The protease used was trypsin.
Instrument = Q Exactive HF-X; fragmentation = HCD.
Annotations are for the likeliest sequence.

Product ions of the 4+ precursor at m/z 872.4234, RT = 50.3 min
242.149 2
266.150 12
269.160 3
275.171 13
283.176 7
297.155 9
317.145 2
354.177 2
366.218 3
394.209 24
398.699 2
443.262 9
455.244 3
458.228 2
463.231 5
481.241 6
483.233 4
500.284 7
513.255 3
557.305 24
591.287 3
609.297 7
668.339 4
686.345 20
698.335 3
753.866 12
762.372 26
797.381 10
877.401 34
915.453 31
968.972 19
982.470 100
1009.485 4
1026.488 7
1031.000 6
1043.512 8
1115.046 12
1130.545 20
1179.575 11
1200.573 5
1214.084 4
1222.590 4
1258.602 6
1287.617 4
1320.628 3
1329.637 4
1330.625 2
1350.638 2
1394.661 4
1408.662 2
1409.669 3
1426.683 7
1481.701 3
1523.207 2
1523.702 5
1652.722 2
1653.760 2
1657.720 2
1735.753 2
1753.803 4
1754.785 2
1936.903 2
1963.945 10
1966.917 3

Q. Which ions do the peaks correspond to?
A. 275.171 is y3 +AGK, 443.262 is y5 +PA, 500.284 is y6 +G, 557.305 is y7 +G, 686.345 is y8 +E, 915.453 is y10 +TQ, 458.228 is y10(2+), 1043.512 is y11 +Q, 1130.545 is y12 +S, 1258.602 is y13 +Q, 1329.637 is y14 +A, 1426.683 is y15 +P, 762.372 is y16(2+) +P, 297.155 is b4, 483.233 is b5 +W, 1200.573 is b11, 1394.661 is b13 +GH, 1523.702 is b14 +E, 1753.803 is b16 +ET, 877.401 is b16(2+), 1963.945 is b18 +PL, 982.470 is b18(2+), 1031.000 is b19(2+) +P, 1115.046 is b21(2+) +PA, 1222.590 is b23(2+) +QS, 668.339 is y8-18, 797.381 is y9-17, 398.699 is y9-18(2+), 1026.488 is y11-17, 513.255 is y11-18(2+), 1408.662 is y15-18, 1409.669 is y15-17, 753.866 is y16-17(2+), 1214.084 is b23-17(2+), 269.160 is a4, 266.150 is int. PPA, 317.145 is int. SQT, 394.209 is int. PPAQ, 481.241 is int. PPAQS, 609.297 is int. PPAQSQ

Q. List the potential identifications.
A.
#1 AGPAWMVTRTEGHEETPLPPAQSQTQEGGPAAGK [almost certain]

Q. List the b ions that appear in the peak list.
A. b4, b5, b11, b13, b14, b16, b18, b19, b21 and b23.

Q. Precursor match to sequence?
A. m/z calculated: 872.4231. Resulting error: +0.3 ppm.

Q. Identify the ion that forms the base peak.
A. For m/z 982.470, the assignment is b18(2+): the first 18 residues (AGPAWMVTRTEGHEETPL), charge 2+.

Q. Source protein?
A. Microtubule-associated protein 6 (Map6, Q7TSJ2), residues 331 to 364.